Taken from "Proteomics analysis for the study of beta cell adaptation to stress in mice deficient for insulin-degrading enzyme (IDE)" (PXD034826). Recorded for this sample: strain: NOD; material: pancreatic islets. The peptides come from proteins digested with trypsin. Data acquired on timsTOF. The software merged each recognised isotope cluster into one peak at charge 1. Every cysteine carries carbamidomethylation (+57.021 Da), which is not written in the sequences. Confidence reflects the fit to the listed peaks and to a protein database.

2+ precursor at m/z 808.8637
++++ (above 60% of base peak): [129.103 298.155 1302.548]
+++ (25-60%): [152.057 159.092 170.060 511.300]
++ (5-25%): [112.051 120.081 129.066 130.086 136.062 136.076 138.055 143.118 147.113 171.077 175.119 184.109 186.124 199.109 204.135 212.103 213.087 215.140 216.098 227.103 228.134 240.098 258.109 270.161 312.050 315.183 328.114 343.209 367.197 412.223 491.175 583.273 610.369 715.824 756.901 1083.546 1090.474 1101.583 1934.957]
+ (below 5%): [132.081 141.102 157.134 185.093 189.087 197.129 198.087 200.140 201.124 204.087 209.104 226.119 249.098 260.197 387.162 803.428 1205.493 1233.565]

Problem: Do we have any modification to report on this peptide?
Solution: No, nothing to report.

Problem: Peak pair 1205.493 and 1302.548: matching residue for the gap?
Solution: A residue mass of 97.053, that of proline (P), matches the observed gap of 97.055.

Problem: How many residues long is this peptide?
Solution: Its length is 14 residues.

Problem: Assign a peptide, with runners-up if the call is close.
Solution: WKPDYDSAASEYGK (0.99)

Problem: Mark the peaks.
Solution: 147.113 = y1; 204.135 = y2; 367.197 = y3; 583.273 = y5; 1090.474 = y10; 1205.493 = y11; 1302.548 = y12; 715.824 = y13++; 315.183 = b2; 129.103 = y1-H2O; 130.086 = y1-NH3; 186.124 = y2-H2O; 298.155 = b2-NH3; 491.175 = int PDYD; 136.076 = imm Y; 159.092 = imm W

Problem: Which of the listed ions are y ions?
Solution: y1, y2, y3, y5, y10, y11, y12 and y13.